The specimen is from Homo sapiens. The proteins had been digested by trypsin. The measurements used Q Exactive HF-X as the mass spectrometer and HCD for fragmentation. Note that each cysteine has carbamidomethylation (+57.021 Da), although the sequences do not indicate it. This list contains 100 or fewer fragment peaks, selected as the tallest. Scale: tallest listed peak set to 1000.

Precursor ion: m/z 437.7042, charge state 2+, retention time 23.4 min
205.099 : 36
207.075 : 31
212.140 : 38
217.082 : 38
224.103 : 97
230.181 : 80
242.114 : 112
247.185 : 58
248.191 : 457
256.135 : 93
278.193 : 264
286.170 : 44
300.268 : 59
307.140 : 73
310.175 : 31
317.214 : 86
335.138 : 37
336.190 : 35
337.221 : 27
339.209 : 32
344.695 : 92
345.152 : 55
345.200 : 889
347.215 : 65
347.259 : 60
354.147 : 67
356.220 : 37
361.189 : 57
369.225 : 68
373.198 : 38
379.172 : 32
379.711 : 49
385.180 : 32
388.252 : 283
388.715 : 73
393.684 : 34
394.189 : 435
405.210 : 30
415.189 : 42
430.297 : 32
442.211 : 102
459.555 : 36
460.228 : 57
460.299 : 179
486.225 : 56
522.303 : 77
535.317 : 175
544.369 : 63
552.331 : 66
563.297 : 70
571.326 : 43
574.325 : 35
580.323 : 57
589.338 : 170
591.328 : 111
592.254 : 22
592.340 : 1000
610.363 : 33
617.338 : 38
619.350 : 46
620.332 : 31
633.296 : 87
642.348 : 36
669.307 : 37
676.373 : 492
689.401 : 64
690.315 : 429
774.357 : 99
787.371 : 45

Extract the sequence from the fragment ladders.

Precursor at m/z 437.7042 and 2+, hence neutral mass 873.394 Da.

y series, reading in from the C-terminus, initial value water plus a proton (19.018):
y(n) 248.191: +229.173 = an unassigned stretch
y(n) 415.189: +166.998 = S(+79.97)
y(n) 486.225: +71.036 = A
y(n) 633.296: +147.071 = F
y(n) 690.315: +57.019 = G
y(n) 787.371: +97.056 = P
MH+ - last y ion: 87.03 = S

Together the steps give SPGFAS(ph){229.173}, with each open stretch written as its mass.

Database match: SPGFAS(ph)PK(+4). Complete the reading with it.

229.173 Da is PK(+4), whose residues add up to 229.173.
Its calculated mass is 873.394 Da, and the precursor gives 873.394.

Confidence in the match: very strong
Fragment ions:
- int(GF), 205.099
- b3-H2O, 224.103
- y2-H2O, 230.181
- b3, 242.114
- y2, 248.191
- y3-H3PO4, 317.214
- y7-H3PO4^2, 345.200
- y7-H2O^2, 385.180
- y4-H3PO4, 388.252
- precursor-H3PO4^2, 388.715
- y7^2, 394.189
- y3, 415.189
- b5-H2O, 442.211
- y4, 486.225
- y5-H3PO4, 535.317
- y6-H3PO4, 592.340
- y5, 633.296
- y6, 690.315
- y7, 787.371